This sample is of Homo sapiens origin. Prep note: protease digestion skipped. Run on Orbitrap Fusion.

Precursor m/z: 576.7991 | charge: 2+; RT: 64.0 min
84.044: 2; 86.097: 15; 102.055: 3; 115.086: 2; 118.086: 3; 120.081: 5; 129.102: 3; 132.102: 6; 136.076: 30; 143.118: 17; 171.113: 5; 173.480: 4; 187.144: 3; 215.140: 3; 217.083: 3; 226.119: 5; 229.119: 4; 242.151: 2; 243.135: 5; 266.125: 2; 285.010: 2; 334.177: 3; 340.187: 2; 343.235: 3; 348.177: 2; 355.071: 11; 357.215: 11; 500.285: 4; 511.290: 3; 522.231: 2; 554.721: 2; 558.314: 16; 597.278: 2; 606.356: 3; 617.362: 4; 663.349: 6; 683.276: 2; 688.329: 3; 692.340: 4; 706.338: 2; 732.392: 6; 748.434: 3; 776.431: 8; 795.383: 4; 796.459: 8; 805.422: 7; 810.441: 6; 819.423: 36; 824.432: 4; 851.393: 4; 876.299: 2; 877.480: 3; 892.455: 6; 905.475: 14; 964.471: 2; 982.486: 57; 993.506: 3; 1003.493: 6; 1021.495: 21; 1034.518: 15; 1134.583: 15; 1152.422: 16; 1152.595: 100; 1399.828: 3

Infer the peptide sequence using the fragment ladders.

The 2+ precursor ion, m/z 576.7991, has neutral mass 1151.584 Da.

y fragments, read from the C-terminus, starting with one water and one proton (19.018):
y1 132.102: +113.084 = L/I
y3 348.177: +216.075 = tentatively C + L/I, or D + T, or E + S, order unknown
y5 617.362: +269.185 = tentatively L/I + R, order unknown
y6 732.392: +115.030 = D
y7 819.423: +87.031 = S
y8 982.486: +163.063 = Y
The whole peptide (MH+) lies 170.10 above the last y ion, matching tentatively A + V, or G + L/I, order unknown

b series from the N-terminal end, starting value H+ (1.007):
b2 171.113: +170.106 = tentatively A + V, or G + L/I, order unknown
b3 334.177: +163.064 = Y
b? 692.340: +358.163 = an open gap
b? 805.422: +113.082 = L/I
b? 892.455: +87.033 = S
b? 1021.495: +129.040 = E
Gap from the last b ion to MH+ - H2O: 113.09 = L/I

Given the precursor mass, the b ion at 692.340 and the y ion at 617.362 break bonds that are 156.10 apart: R

Sequence with mass gaps: [gap 170.106]YSDRLSEL. Each L may be isoleucine.

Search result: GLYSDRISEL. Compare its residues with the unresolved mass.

The gap of 170.106 is GL, calculated 170.106.
Whole peptide: calculated 1151.582 Da, measured 1151.584.

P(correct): 99%
Peak labels: y1 +L = 132.102, y3 +SE = 348.177, y5 +RI = 617.362, y6 +D = 732.392, y7 +S = 819.423, y8 +Y = 982.486, b2 +GL = 171.113, b3 +Y = 334.177, b6 +SDR = 692.340, b7 +I = 805.422, b8 +S = 892.455, b9 +E = 1021.495, y2-H2O = 243.135, y8-H2O = 964.471, b9-H2O = 1003.493, a2 = 143.118, a9 = 993.506, parent = 1152.595, internal SE = 217.083, internal YSDR = 522.231, imm E-H2O = 84.044, imm L/I = 86.097, imm E = 102.055, imm Y = 136.076